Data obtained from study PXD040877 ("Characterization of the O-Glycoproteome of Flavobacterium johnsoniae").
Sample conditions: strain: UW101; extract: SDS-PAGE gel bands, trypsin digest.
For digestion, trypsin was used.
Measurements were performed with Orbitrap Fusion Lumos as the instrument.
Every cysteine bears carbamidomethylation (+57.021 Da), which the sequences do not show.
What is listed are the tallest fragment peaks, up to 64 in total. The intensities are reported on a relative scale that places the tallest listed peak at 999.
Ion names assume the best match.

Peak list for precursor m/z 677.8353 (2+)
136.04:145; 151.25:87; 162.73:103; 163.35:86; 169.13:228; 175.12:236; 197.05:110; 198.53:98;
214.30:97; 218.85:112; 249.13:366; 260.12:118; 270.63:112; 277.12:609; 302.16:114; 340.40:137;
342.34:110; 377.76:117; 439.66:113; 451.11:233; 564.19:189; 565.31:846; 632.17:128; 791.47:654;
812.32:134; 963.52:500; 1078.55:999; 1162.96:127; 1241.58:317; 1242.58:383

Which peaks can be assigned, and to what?
y1 at 175.12; y4 at 565.31; y6 at 791.47; y8 at 963.52; y9 at 1078.55; y10 at 1241.58; b2 at 277.12; b5 at 564.19; a2 at 249.13; internal M[Dioxidation]DGD at 451.11; y10 isotope at 1242.58

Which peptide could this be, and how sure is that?
  LM[Dioxidation]DGDLIYNLR (confidence 90%)

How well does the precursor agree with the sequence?
The error is -2.8 ppm, given a calculated m/z of 677.8372.

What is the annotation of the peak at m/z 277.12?
At m/z 277.12: b2, corresponding to the first 2 residues (LM), charge 1+.

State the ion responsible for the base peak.
Peak at m/z 1078.55, assigned y9: the last 9 residues (DGDLIYNLR), charge 1+.

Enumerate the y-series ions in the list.
y1, y4, y6, y8, y9 and y10.